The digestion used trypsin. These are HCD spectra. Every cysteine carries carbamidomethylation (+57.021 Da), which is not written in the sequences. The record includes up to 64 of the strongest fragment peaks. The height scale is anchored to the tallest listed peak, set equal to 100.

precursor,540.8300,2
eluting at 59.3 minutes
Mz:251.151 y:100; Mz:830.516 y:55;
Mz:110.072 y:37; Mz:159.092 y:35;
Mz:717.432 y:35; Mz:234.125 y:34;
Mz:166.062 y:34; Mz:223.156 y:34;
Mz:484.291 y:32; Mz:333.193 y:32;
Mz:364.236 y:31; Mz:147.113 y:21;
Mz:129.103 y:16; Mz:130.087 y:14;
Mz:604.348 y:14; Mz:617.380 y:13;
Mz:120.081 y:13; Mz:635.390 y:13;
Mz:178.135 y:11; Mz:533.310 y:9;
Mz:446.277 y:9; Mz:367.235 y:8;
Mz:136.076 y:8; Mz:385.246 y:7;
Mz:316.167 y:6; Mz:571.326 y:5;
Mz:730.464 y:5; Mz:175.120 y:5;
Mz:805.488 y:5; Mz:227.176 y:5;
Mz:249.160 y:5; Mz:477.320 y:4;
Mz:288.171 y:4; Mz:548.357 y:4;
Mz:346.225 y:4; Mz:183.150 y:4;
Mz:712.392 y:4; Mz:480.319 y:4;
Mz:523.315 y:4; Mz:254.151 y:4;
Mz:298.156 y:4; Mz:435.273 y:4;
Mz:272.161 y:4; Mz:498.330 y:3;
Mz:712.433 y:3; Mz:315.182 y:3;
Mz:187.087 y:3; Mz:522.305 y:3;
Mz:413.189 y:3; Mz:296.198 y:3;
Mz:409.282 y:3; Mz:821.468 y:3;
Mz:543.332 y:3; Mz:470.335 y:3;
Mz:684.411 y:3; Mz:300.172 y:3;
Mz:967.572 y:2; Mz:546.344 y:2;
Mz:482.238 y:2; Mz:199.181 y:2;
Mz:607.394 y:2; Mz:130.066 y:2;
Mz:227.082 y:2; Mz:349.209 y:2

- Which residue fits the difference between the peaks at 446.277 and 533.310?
  A gap of 87.033 fits serine (S), residue mass 87.032.

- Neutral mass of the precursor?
  1079.645 Da, calculated as (m/z − 1.00728) × 2.

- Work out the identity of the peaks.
  251.151 -> b2+ | 830.516 -> y7+ | 110.072 -> imm H | 159.092 -> imm W | 717.432 -> y6+ | 223.156 -> a2+ | 484.291 -> y8++ | 333.193 -> y2+ | 364.236 -> b3+ | 147.113 -> y1+ | 129.103 -> y1-H2O+ | 130.087 -> y1-NH3+ | 604.348 -> y5+ | 617.380 -> b6-H2O+ | 635.390 -> b6+ | 533.310 -> y4+ | 446.277 -> y3+ | 385.246 -> internal LLAS | 316.167 -> y2-NH3+ | 730.464 -> b7-H2O+ | 227.176 -> internal LL | 477.320 -> b4+ | 548.357 -> b5+ | 346.225 -> b3-H2O+ | 254.151 -> internal LAS-H2O | 435.273 -> internal HLLA | 272.161 -> internal LAS | 315.182 -> y2-H2O+ | 300.172 -> internal LW | 967.572 -> y8+ | 199.181 -> internal LL-CO | 607.394 -> a6+

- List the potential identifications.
  LHLLASLWK
Conf.: strong

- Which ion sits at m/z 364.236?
  Ion: b3+. m/z: 364.236. Corresponds to the first 3 residues (LHL), charge 1+.

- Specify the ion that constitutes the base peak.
  The identity of the m/z 251.151 peak is b2+: the first 2 residues (LH), charge 1+.

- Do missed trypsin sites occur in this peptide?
  The peptide contains none.